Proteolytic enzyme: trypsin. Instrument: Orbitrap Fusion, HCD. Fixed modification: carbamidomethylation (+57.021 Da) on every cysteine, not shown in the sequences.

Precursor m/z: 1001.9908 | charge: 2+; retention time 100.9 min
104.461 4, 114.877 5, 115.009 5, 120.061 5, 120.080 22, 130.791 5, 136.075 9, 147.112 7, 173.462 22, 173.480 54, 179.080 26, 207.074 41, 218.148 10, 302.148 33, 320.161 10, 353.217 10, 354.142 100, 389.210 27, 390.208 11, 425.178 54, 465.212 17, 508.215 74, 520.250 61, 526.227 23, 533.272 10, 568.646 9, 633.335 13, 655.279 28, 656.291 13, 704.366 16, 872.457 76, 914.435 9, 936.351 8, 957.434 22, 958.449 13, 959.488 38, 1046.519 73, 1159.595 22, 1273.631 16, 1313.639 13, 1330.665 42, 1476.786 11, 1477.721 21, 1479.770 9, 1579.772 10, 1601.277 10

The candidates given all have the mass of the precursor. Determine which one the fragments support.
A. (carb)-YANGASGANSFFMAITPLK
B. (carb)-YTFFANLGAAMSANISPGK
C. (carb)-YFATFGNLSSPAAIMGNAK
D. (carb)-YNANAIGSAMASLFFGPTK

Select C ((carb)-YFATFGNLSSPAAIMGNAK). How many b and y ions does each candidate match? 2 for A, 5 for B, 17 for C and 3 for D.

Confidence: strong, 90%
Matched peaks: 120.080 (immonium F) | 136.075 (immonium Y) | 147.112 (y1) | 179.080 (a1) | 207.074 (b1) | 218.148 (y2) | 302.148 (internal-IMG) | 353.217 (internal-PAAI) | 354.142 (b2) | 389.210 (y4) | 425.178 (b3) | 508.215 (b4-H2O) | 520.250 (y5) | 526.227 (b4) | 633.335 (y6) | 655.279 (b5-H2O) | 704.366 (y7) | 872.457 (y9) | 957.434 (b8) | 959.488 (y10) | 1046.519 (y11) | 1159.595 (y12) | 1313.639 (y14-NH3) | 1330.665 (y14) | 1477.721 (y15)